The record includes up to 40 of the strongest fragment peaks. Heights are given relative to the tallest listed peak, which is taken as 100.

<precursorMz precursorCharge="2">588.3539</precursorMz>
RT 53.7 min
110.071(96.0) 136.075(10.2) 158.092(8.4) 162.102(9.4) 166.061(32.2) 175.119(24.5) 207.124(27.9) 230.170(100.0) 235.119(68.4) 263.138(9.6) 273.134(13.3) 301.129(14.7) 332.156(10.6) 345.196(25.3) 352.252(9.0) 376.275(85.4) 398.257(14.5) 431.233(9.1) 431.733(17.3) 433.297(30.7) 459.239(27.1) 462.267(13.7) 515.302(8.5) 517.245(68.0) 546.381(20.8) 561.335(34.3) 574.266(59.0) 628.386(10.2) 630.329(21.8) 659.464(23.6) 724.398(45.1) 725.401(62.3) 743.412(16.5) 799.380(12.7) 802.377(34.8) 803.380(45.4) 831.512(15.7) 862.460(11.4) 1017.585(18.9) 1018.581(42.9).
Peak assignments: 376.275 = y1+ +K[+229.1629], 659.464 = y4+ +GII, 831.512 = y6+ +GD, 345.196 = b1+ +[+229.1629]-D, 517.245 = b3+ +GD, 574.266 = b4+ +G, 230.170 = whole tag
Peptide call: [+229.1629]-DGDGIIK[+229.1629]
Estimated confidence: strong
Modified residues: a TMT 6/10/11-plex tag on the N-terminus and a TMT 6/10/11-plex tag on K7 | Precursor error: -2.6 ppm | Intensity explained: 31% | Backbone bonds with an ion: 4 of 6 | Protein match: Calpain-3 (CAPN3, A0A5F5Q268) | Taxon: Equus caballus | Order not fixed by the main ion series: G2-D3
Likely co-fragmented peptide: [+229.1629]-GGDDLDPHYVLSSR, 3+, precursor 587.30. Ions: 175.119 = y1+, 459.239 = b3+, 462.267 = y4+, 561.335 = y5+, 724.398 = y6+, 802.377 = b6+

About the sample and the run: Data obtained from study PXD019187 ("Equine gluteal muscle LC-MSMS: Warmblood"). The specimen is from Equus caballus. Conditions of this sample: strain: Warmblood; material: gluteus medius muscle; mixed groups: myofibrillar myopathy and control horses in one TMT10 set; extract: RIPA buffer protein extract, tryptic peptides. Proteolytic enzyme: trypsin. For these measurements the instrument was Q Exactive HF.